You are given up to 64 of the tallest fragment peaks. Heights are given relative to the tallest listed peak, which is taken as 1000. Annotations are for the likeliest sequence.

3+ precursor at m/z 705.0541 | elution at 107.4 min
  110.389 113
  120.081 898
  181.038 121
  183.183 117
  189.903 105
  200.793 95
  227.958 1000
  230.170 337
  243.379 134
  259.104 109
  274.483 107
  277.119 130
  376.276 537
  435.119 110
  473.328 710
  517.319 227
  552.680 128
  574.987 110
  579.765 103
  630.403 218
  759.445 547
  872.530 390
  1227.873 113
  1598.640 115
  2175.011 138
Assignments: 376.276 = y1 +K[TMT6plex] | 473.328 = y2 +P | 517.319 = b3 +[TMT6plex]-SSL | 630.403 = b4 +L | 759.445 = b5 +E | 872.530 = b6 +L | 277.119 = int FE | 120.081 = immonium F | 230.170 = intact tag
ID: [TMT6plex]-SSLLELFFEETDPK[TMT6plex] (confidence 0.90)
Modified residues: a TMT 6/10/11-plex tag on the N-terminus and a TMT 6/10/11-plex tag on K14; Molecular formula: C92[13C]8H155N17[15N]2O30; Mass error: +0.4 ppm; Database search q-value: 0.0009; Source protein: Thioredoxin domain-containing protein 17 (EG:140G11.5, Q9U1K7); Residues: 115-128

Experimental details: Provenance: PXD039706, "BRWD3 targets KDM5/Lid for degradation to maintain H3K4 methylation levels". The sample material stems from Drosophila melanogaster. Sample details: material: embryos; time: 18-24 h after egg laying; extract: anti-HA immunoprecipitation; mixed conditions: BRWD3-HA IP and Oregon-R control IP, 3 replicates each. Proteins were subjected to digestion with trypsin. The peptide ions were fragmented by HCD; the mass spectrometer was Orbitrap Fusion.